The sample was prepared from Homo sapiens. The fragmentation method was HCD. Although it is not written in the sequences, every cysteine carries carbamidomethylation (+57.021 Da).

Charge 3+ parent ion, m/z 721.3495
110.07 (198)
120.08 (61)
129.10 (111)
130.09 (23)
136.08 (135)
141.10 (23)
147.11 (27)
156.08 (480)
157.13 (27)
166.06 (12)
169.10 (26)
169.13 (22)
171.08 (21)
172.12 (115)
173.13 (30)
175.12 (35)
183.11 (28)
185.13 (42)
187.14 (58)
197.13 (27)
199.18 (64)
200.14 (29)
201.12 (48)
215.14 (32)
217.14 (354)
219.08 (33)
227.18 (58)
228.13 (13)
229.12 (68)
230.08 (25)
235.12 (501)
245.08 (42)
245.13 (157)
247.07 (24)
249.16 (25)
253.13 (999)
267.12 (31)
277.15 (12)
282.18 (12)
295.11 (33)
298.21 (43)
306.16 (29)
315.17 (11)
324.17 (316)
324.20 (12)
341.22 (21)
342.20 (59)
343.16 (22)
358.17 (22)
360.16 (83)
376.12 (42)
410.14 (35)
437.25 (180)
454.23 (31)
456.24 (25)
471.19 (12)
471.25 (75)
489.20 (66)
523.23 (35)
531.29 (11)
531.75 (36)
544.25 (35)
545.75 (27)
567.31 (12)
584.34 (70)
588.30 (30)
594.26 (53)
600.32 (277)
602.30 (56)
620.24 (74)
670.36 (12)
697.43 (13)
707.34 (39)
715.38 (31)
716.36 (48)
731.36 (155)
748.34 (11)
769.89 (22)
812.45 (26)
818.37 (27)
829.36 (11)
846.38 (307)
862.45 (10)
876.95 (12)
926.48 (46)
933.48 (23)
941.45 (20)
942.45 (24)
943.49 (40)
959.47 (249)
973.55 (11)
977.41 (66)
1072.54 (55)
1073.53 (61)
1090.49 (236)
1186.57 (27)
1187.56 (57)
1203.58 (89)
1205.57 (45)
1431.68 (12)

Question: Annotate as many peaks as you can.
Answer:
- 110.07: imm H
- 136.08: imm Y
- 141.10: internal AP-CO
- 156.08: y1
- 157.13: internal LA-CO
- 169.10: internal AP
- 185.13: internal LA
- 199.18: internal LL-CO
- 200.14: internal NL-CO
- 201.12: internal LD-CO
- 217.14: a2
- 219.08: internal DM-CO
- 227.18: internal LL
- 228.13: internal NL
- 229.12: internal LD
- 230.08: internal DN
- 235.12: y2-H2O
- 245.08: internal DE
- 245.13: b2
- 247.07: internal DM
- 249.16: internal YL-CO
- 253.13: y2
- 267.12: internal MY-CO
- 277.15: internal YL
- 282.18: internal LAP
- 295.11: internal MY
- 306.16: y3-H2O
- 324.17: y3
- 341.22: internal NLL
- 342.20: internal LLD
- 343.16: internal DNL
- 360.16: b3
- 376.12: internal DEM
- 410.14: internal DMY
- 437.25: y4
- 456.24: internal DNLL
- 471.19: b4-H2O
- 471.25: internal KDNL
- 489.20: b4
- 523.23: internal LDMY
- 545.75: b9^2+
- 600.32: y5
- 620.24: b5
- 707.34: b12-H2O^2+
- 731.36: y6
- 748.34: b6
- 846.38: y7
- 941.45: y8-H2O
- 942.45: y8-H2O isotope
- 959.47: y8
- 977.41: b8
- 1072.54: y9
- 1090.49: b9
- 1203.58: b10
- 1431.68: b12

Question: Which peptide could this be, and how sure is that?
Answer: {"MLDEMKDNLLLDMYLAPH": "near certain"}

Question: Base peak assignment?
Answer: m/z 253.13 corresponds to y2, i.e. the last 2 residues (PH), charge 1+.

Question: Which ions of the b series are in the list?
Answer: b2, b3, b4, b5, b6, b8, b9, b10 and b12.